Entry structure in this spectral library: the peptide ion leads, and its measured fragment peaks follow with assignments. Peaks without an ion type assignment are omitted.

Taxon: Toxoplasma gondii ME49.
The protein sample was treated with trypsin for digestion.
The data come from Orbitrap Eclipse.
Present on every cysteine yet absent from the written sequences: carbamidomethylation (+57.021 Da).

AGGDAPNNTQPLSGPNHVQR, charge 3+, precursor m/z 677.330
129.0651 10 b2
175.1186 12 y1
212.1023 17 internal-PN
226.1180 6 internal-QP
230.0764 14 internal-GGD
273.1194 6 a4
283.1030 5 b4-H2O
301.1139 25 b4
303.1765 9 y2
326.1457 19 internal-PNN
344.1560 10 a5
354.1409 4 b5-H2O
372.1514 11 b5
375.7037 5 y6²⁺
402.2468 6 y3
404.2138 6 y7²⁺
427.1949 9 internal-PNNT
447.7304 10 y8²⁺
539.3058 6 y4
552.7991 24 y10²⁺
555.2515 15 internal-PNNTQ
607.8249 5 y11-H2O²⁺
608.3167 10 y11-NH3²⁺
750.4009 15 y6
807.4193 27 y7
821.4109 9 y15-NH3²⁺
821.9108 10 y15-NH3²⁺ iso1
829.9236 21 y15²⁺
830.4216 38 y15²⁺ iso1
894.4523 42 y8
1007.5372 7 y9
1087.5669 9 y10-NH3
1104.5902 100 y10
1232.6536 8 y11
1233.6490 8 y11 iso1
1333.6908 4 y12
Posterior probability: 99%

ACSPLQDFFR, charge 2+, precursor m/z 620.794
86.0964 22 immonium L/I
101.0710 6 immonium Q
120.0808 17 immonium F
175.1193 14 y1
183.1497 21 internal-PL-CO
185.0924 5 internal-SP
204.0804 11 a2
211.1446 13 internal-PL
232.0759 22 b2
319.1094 6 b3
461.7447 20 y7²⁺
469.2581 19 y3
496.2564 12 y8-H2O²⁺
505.2604 6 y8²⁺
567.2633 5 y4-NH3
584.2863 17 y4
695.3192 5 y5-NH3
712.3443 41 y5
825.4265 22 y6
922.4804 99 y7
991.5033 5 y8-H2O
1009.5120 100 y8
Posterior probability: 99%

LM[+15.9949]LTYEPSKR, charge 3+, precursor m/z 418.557
102.0547 24 immonium E
136.0756 41 immonium Y
158.0923 8 y1-NH3
175.1190 57 y1
197.1295 19 b2-CH4SO
244.1567 14 y4²⁺
261.1269 15 b2
390.2454 16 y3
487.3002 100 y4
616.3386 16 y5
779.4063 23 y6
880.4618 17 y7
Posterior probability: 99%

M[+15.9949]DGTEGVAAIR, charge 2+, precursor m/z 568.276
84.0439 7 immonium E-H2O
86.0960 17 immonium L/I
102.0548 12 immonium E
175.1185 32 y1
199.0712 16 b2-CH4SO
256.0934 11 b3-CH4SO
263.0703 36 b2
288.2052 7 y2
320.0920 11 b3
359.2389 15 y3
403.1296 8 b4-H2O
430.2783 53 y4
529.3458 13 y5
536.2804 18 precursor-CH4SO²⁺
586.3685 100 y6
697.3992 12 y7-H2O
715.4111 62 y7
816.4577 34 y8
873.4807 74 y9
988.5090 37 y10
Posterior probability: 99%

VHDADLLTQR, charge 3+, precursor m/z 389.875
86.0960 45 immonium L/I
110.0707 19 immonium H
158.0922 4 y1-NH3
159.0764 3 internal-DA-CO
175.1188 33 y1
187.0714 3 internal-DA
209.1395 6 a2
230.1135 7 internal-TQ
237.1345 31 b2
253.0933 14 internal-HD
286.1507 10 y2-NH3
302.0978 5 internal-DAD
303.1778 17 y2
324.1304 4 internal-HDA
334.1519 3 b3-H2O
352.1623 15 b3
387.1964 4 y3-NH3
404.2256 100 y3
423.1991 8 b4
439.1578 32 internal-HDAD
499.3000 19 y4-H2O
517.3100 25 y4
520.2150 4 b5-H2O
538.2264 52 b5
612.3824 5 y5-H2O
623.3153 11 a6
633.2984 4 b6-H2O
651.3113 22 b6
727.4141 3 y6-H2O
Posterior probability: 99%